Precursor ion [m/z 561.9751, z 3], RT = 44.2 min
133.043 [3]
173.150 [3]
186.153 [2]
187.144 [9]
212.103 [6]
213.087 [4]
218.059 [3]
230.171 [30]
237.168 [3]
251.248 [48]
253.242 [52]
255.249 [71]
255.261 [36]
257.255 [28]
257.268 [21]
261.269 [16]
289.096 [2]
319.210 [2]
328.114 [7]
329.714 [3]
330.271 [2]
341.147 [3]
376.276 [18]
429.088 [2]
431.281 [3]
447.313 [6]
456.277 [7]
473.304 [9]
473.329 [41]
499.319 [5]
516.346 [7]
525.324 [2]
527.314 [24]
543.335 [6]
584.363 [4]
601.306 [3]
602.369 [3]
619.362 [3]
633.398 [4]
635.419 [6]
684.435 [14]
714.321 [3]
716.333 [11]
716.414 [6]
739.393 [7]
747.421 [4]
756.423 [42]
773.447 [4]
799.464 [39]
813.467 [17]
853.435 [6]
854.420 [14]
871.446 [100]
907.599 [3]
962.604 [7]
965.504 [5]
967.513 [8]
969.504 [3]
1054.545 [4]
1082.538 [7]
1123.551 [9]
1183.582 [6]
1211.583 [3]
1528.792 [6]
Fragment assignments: 376.28 y1, 473.33 y2, 237.17 y2²⁺, 602.37 y3, 716.41 y4, 813.47 y5, 473.30 b2, 756.42 b5, 871.45 b6, 1082.54 b8, 1211.58 b9, 584.36 y3-H2O, 1123.55 y8-NH3, 456.28 b2-NH3, 527.31 b3-NH3, 739.39 b5-NH3, 853.44 b6-H2O, 854.42 b6-NH3, 516.35 a3, 1054.55 a8, 328.11 int. PDD, 341.15 int. PNE, 230.17 whole tag
Likeliest peptide: [+229.1629]-SRAPDDPNEPK[+229.1629]
Estimated confidence: firm
Modified residues: a TMT 6/10/11-plex tag on the N-terminus and a TMT 6/10/11-plex tag on K11
Elemental formula: C66[13C]8H120N18[15N]2O24
Theoretical neutral mass: 1682.8993 Da
Explained intensity: 44%
Backbone bonds with an ion: 7 of 10
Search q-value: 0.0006
Protein: Chloride intracellular channel protein (A0A3Q2FUC2)
Organism: Cyprinodon variegatus
Order not fixed by the main ion series: S1-R2, A3-D5

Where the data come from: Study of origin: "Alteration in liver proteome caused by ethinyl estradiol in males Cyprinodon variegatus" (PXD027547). Derived from Cyprinodon variegatus. The sample: run type: fraction series; material: liver; sex: male; TMT mix: 5 ethinyl estradiol 100 ng/L pools and 5 solvent control (DMSO) pools; time: 7 days exposure. The protein sample was treated with trypsin for digestion. MS instrument: LTQ Orbitrap Elite.